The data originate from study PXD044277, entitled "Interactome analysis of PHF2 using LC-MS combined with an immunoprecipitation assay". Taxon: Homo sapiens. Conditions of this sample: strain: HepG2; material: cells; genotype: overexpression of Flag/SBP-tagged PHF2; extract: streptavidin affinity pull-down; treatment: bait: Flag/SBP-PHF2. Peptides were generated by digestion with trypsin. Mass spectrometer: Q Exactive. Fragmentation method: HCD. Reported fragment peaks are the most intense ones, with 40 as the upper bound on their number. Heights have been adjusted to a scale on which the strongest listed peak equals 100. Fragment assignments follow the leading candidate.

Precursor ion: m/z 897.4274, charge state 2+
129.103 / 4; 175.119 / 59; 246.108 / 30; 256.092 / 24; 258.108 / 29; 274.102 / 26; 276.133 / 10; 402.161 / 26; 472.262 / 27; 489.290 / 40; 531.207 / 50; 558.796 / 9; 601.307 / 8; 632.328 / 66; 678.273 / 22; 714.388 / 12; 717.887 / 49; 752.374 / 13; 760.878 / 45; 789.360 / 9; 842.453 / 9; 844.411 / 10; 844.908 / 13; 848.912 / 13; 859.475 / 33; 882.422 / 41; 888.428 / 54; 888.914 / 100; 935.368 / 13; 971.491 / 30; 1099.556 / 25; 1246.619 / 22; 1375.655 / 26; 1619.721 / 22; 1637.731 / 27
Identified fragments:
ion	m/z
y1	175.119
y4	489.290
y7	859.475
y9^2	558.796
y10^2	632.328
y12^2	760.878
b2	274.102
b3	402.161
b4	531.207
b5	678.273
b7	935.368
b13	1619.721
y4-NH3	472.262
y5-NH3	601.307
y6-NH3	714.388
y7-NH3	842.453
y8-NH3	971.491
y9-NH3	1099.556
y10-NH3	1246.619
y11-NH3	1375.655
y12-NH3^2	752.374
b2-H2O	256.092
a2	246.108
precursor-H2O^2	888.428
precursor-NH3^2	888.914
internal-EQ	258.108
internal-FQ	276.133
Top hit: [Carbamidomethyl]-SEQEFQEQLESARR
Estimated probability: 70%
Also possible: other [30%]